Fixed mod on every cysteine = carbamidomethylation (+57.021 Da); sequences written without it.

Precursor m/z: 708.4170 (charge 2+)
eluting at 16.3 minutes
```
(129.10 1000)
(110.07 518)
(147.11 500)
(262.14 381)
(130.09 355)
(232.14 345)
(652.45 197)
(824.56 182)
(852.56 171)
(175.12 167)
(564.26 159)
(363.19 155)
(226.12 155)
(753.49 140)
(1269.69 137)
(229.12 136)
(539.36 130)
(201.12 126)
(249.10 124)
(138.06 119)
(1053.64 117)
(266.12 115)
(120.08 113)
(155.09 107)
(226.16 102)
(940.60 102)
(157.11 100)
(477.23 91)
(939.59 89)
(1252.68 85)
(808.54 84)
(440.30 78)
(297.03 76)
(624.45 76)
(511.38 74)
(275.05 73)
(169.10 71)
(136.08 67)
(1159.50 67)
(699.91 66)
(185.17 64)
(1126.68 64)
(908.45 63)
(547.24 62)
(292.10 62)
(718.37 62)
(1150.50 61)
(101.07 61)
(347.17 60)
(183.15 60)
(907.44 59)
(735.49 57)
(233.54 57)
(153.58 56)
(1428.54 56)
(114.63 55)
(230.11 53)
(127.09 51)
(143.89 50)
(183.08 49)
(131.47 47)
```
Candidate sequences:
- RAIVVLTVSNTDK	0.99
Formula: C61H110N18O20
Calculated mass: 1414.8144 Da
Mass error: +3.6 ppm
Share of listed intensity explained: 49%
From protein: ACT domain-containing protein (NITMOv2_2302, A0A0K2GCP3)
Order not fixed by the main ion series: R1-V4
What each peak is:
- y1-H2O, 129.10
- y1-NH3, 130.09
- y1, 147.11
- y2, 262.14
- y3, 363.19
- b4, 440.30
- y4, 477.23
- b5, 539.36
- y5-NH3, 547.24
- y5, 564.26
- a6, 624.45
- b6, 652.45
- parent-NH3++, 699.91
- b7-H2O, 735.49
- b7, 753.49
- b8, 852.56
- b9, 939.59
- b9 13C, 940.60
- b10, 1053.64
- b12-NH3, 1252.68

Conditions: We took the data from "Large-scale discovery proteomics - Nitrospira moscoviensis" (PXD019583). Species: Nitrospira moscoviensis. The sample: strain: M-1; genome: NZ_CP011801.1; material: cells; medium: NOB mineral salts medium with nitrite; setting: membrane bioreactor, steady state; extract: membrane protein fraction (DDM solubilised). Peptides were generated by digestion with trypsin. Spectra were acquired on Q Exactive.